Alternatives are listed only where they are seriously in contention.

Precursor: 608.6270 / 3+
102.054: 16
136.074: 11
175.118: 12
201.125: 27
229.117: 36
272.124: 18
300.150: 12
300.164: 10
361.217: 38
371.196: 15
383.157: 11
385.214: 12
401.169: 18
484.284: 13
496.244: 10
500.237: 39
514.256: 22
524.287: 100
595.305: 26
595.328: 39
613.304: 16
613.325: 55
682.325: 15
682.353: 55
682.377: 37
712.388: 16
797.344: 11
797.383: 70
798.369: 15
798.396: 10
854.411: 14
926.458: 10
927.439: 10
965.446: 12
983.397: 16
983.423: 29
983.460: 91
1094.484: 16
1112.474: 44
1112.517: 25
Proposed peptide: VEAAEIVEGEDSAYSVR
Estimated probability: 0.99
Mods: none
Formula: C77H122N20O31
Theoretical neutral mass: 1822.8585 Da
Precursor error: +0.4 ppm
Backbone bonds with an ion: 13 of 16
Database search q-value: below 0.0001
Fragment ions:
y4	524.287
y9	983.460
y7	797.383
b6	613.325
y6	682.353
y10	1112.474
b5	500.237
y5	595.328
y3	361.217
b2	229.117
a2	201.125
b6-H2O	595.305
internal EAA	272.124
internal EAAE	401.169
b7	712.388
y10-H2O	1094.484
immonium E	102.054
y15^2	798.369
b4	371.196
b3	300.150
y9-H2O	965.446
y1	175.118
immonium Y	136.074

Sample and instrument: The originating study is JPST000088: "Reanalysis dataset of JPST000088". The sample was prepared from Homo sapiens. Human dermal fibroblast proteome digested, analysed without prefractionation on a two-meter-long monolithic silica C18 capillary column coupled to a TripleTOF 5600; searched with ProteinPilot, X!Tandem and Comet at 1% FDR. The protein sample was treated with trypsin for digestion. Spectra were acquired on TripleTOF 5600.